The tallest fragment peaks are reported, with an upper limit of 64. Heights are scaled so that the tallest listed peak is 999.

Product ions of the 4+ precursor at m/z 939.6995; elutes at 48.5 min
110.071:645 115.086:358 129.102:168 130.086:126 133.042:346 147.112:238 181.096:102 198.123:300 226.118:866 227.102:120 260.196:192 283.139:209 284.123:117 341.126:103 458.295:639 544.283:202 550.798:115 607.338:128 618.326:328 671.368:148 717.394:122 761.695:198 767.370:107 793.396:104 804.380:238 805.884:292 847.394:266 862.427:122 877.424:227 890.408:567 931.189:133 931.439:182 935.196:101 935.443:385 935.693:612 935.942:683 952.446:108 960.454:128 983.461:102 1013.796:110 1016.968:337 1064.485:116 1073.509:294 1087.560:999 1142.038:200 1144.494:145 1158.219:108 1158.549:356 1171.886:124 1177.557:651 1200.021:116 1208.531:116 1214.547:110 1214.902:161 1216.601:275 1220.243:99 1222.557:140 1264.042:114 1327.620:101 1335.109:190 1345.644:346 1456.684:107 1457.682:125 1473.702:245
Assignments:
147.112: y1
260.196: y2
458.295: y4
618.326: y5
717.394: y6
877.424: y7
1087.560: y9
544.283: y9(2+)
1216.601: y10
1345.644: y11
1473.702: y12
805.884: y13(2+)
862.427: y14(2+)
1158.549: y28(3+)
1177.557: y29(3+)
1220.243: y30(3+)
226.118: b2
283.139: b3
793.396: b7
550.798: b10(2+)
607.338: b11(2+)
671.368: b12(2+)
952.446: b16(2+)
1016.968: b17(2+)
1073.509: b18(2+)
1142.038: b19(2+)
761.695: b19(3+)
804.380: b20(3+)
847.394: b21(3+)
1335.109: b22(2+)
890.408: b22(3+)
960.454: b24(3+)
1013.796: b25(3+)
129.102: y1-H2O
130.086: y1-NH3
1456.684: y12-NH3
198.123: a2
935.196: precursor-H2O(4+)
935.443: precursor-NH3(4+)
227.102: internal-EP
110.071: imm(H)
133.042: imm(C(cam))
935.693: precursor-NH3(4+) 13C
935.942: precursor-NH3(4+) 13C2
1457.682: y12-NH3 13C
Best hit: PQGPQQ[Deamidated]RPPLLQQC[Carbamidomethyl]C[Carbamidomethyl]NELHQEEPLC[Carbamidomethyl]VC[Carbamidomethyl]PTLK
Match confidence: 0.40
Close rivals: PQGPQ[Deamidated]QRPPLLQQC[Carbamidomethyl]C[Carbamidomethyl]NELHQEEPLC[Carbamidomethyl]VC[Carbamidomethyl]PTLK 0.40; PQ[Deamidated]GPQQRPPLLQQC[Carbamidomethyl]C[Carbamidomethyl]NELHQEEPLC[Carbamidomethyl]VC[Carbamidomethyl]PTLK 0.15
Neutral mass: 3754.769 Da

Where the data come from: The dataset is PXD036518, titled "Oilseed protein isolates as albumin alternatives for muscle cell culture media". Recorded for this sample: organism: Brassica napus; material: rapeseed protein isolate; extract: alkaline extraction, acid precipitation, soluble at pH 7.2, ultrafiltration 3 kDa. The digesting enzyme was trypsin. Fragmentation by HCD; spectra measured on Orbitrap Exploris 480.